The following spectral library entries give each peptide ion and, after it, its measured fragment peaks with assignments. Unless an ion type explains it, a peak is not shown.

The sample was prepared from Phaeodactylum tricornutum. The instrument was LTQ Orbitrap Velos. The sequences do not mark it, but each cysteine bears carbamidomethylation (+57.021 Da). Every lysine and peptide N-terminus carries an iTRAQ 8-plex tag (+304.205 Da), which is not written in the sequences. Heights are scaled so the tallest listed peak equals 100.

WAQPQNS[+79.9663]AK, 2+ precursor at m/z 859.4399
451.317 44 <y1>
522.354 42 <y2>
578.771 22 <y7^2>
614.294 19 <y8^2>
931.482 13 <y5>
1156.542 21 <y7>
1227.576 100 <y8>
How sure: very strong

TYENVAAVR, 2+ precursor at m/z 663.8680
112.086 9 <immonium R-NH3>
136.075 20 <immonium Y>
158.092 26 <y1-NH3>
175.118 100 <y1>
242.145 9 <int VAA>
257.160 10 <y2-NH3>
274.188 8 <y2>
305.210 15 <whole tag>
328.194 11 <y3-NH3>
345.225 10 <y3>
416.260 11 <y4>
541.323 17 <a2>
542.317 9 <a2 M+1>
629.373 22 <y6>
812.400 26 <b4>
921.481 24 <y8>
922.472 7 <y8 M+1>
How sure: very strong

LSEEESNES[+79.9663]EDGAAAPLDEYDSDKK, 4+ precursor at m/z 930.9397
418.294 14 <b1>
606.650 10 <y10^3>
630.335 9 <y11^3>
746.889 8 <y7^2>
860.960 7 <y9^2>
883.615 7 <y2>
892.445 14 <b5>
909.483 100 <y10^2>
945.000 41 <y11^2>
980.523 40 <y12^2>
1044.565 8 <y14^2>
1045.052 11 <y14^2 M+1>
1093.518 9 <b7>
1102.045 7 <y15^2>
1222.547 7 <b8>
How sure: strong
Close rivals: LSEEES[+79.9663]NESEDGAAAPLDEYDSDKK, very weak

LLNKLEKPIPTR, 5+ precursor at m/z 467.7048
175.119 16 <y1>
183.149 25 <int PI-CO>
211.144 6 <int PI>
228.133 9 <int LN>
292.182 11 <y5^2>
305.215 28 <whole tag>
356.193 16 <y3-NH3>
373.219 66 <y3>
418.293 100 <b1>
508.330 68 <y6^2>
531.377 27 <b2>
539.362 94 <b4^2>
547.347 8 <int NK>
562.347 12 <int EK>
563.845 17 <y7-H2O^2>
564.029 15 <y9^3>
572.851 60 <y7^2>
583.355 100 <y5>
584.719 32 <b7^3>
595.906 8 <b5^2>
602.044 34 <y10^3>
629.392 52 <y8^2>
639.739 15 <y11^3>
645.421 13 <b3>
660.428 14 <b6^2>
675.429 7 <int KLE>
How sure: very strong